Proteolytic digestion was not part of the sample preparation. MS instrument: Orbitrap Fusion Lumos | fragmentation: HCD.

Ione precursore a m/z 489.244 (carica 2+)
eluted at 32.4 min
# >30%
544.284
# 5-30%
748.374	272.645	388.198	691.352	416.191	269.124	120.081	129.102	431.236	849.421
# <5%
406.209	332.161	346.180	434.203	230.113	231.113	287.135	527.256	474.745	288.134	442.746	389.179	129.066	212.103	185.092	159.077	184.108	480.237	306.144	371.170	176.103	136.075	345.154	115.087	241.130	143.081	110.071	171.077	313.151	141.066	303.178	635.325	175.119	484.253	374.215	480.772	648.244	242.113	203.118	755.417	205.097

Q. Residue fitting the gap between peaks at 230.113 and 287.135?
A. Gap: 57.022 | Match: glycine (G) | Residue mass: 57.021

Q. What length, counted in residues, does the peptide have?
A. 11 residues long.

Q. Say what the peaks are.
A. y1 at 175.12 | y3 at 303.18 | y6 at 544.28 | y6^2 at 272.65 | y7 at 691.35 | y7^2 at 346.18 | y8 at 748.37 | y9 at 849.42 | b2 at 129.07 | b3 at 230.11 | b4 at 287.14 | b5 at 434.20 | y6-NH3 at 527.26 | b3-H2O at 212.10 | b4-H2O at 269.12 | b5-H2O at 416.19 | a5 at 406.21 | precursor-H2O^2 at 480.24 | int. TG-H2O at 141.07 | int. TG at 159.08 | int. GF at 205.10 | int. PGS at 242.11 | int. TGF-H2O at 288.13 | int. TGF at 306.14 | int. PGSA at 313.15 | imm(F) at 120.08

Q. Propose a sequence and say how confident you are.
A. GATGFPGSAGR
Probability: 99%

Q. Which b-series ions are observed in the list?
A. b2, b3, b4 and b5.

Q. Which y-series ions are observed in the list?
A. y1, y3, y6, y7, y8 and y9.